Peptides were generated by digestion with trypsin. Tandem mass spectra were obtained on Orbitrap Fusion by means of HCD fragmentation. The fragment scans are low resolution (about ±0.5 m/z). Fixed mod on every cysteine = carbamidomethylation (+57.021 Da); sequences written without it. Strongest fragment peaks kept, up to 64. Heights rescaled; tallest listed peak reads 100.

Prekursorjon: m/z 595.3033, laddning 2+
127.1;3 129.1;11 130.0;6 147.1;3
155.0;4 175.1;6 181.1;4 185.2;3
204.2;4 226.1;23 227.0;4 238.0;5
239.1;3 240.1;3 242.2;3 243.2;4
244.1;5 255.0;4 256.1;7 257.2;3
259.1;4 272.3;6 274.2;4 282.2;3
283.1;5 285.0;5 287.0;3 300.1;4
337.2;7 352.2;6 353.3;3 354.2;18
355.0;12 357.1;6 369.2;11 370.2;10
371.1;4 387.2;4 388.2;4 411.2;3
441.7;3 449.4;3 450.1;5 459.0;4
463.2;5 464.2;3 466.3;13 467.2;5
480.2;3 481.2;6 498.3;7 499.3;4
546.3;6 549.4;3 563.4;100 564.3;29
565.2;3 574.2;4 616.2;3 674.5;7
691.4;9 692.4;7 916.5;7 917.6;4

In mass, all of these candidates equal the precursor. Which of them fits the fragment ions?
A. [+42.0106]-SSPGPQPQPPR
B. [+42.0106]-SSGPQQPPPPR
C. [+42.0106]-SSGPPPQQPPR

Option B. b and y ions with a match: 5 for A, 13 for B and 9 for C.

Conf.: 0.99
Assigned peaks: 175.1 is y1, 369.2 is y3, 466.3 is y4, 563.4 is y5, 691.4 is y6, 916.5 is y8, 274.2 is b3, 499.3 is b5, 352.2 is y3-NH3, 546.3 is y5-NH3, 256.1 is b3-H2O, 481.2 is b5-H2O, 467.2 is y4 13C, 564.3 is y5 13C, 917.6 is y8 13C